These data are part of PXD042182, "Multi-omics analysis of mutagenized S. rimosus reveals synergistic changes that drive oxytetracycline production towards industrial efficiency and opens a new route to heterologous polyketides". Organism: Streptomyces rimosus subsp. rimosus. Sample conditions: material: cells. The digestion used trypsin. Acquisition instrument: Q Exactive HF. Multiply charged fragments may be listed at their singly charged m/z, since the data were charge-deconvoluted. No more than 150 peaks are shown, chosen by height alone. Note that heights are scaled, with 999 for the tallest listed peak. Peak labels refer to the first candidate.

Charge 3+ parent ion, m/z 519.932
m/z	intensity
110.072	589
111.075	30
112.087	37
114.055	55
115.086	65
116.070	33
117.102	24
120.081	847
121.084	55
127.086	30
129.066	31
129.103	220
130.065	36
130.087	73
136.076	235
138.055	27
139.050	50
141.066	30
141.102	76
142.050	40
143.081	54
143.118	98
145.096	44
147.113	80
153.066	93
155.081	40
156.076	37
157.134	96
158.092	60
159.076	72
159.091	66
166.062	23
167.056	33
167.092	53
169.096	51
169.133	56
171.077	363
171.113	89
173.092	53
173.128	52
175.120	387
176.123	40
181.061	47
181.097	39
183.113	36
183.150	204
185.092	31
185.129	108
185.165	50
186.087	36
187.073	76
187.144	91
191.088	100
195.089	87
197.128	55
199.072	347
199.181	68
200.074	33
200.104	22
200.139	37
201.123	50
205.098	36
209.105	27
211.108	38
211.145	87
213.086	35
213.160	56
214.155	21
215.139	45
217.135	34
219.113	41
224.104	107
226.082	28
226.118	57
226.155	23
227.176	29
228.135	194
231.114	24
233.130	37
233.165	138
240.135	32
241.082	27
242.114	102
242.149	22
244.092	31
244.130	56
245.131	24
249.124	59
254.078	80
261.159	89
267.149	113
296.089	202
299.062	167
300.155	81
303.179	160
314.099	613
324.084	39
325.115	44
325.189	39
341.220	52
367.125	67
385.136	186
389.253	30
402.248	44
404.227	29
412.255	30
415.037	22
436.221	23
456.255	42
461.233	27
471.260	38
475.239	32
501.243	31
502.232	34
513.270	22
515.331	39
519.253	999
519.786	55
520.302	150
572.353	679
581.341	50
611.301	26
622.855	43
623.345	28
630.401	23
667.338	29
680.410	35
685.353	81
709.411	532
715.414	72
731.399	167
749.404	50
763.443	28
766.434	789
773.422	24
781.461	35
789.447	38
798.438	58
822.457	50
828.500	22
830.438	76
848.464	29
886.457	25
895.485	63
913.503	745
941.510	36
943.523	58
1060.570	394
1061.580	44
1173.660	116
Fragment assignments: {"175.120": "y1", "402.248": "y3", "515.331": "y4", "572.353": "y5", "709.411": "y6", "766.434": "y7", "913.503": "y8", "1060.570": "y9", "1173.660": "y10", "622.855": "y11 2+", "142.050": "b1", "199.072": "b2", "314.099": "b3", "385.136": "b4", "158.092": "y1-NH3", "749.404": "y7-NH3", "181.061": "b2-H2O", "296.089": "b3-H2O", "367.125": "b4-H2O", "114.055": "a1", "171.077": "a2", "143.118": "internal GL-CO", "157.134": "internal AL-CO", "159.076": "internal DA-CO", "167.092": "internal GH-CO", "171.113": "internal GL", "185.129": "internal AL", "187.073": "internal DA", "195.089": "internal GH", "200.139": "internal LN-CO", "205.098": "internal FG", "228.135": "internal LN", "233.165": "internal LF-CO", "244.092": "internal GDA", "261.159": "internal LF", "300.155": "internal DAL", "341.220": "internal LNI", "110.072": "immonium H", "112.087": "immonium R-NH3", "120.081": "immonium F", "111.075": "immonium H iso1", "121.084": "immonium F iso1", "176.123": "y1 iso1", "200.074": "b2 iso1", "1061.580": "y9 iso1"}
Peptide matches:
1) (+26.02)-DGDALFFGHGLNIR, probability 80%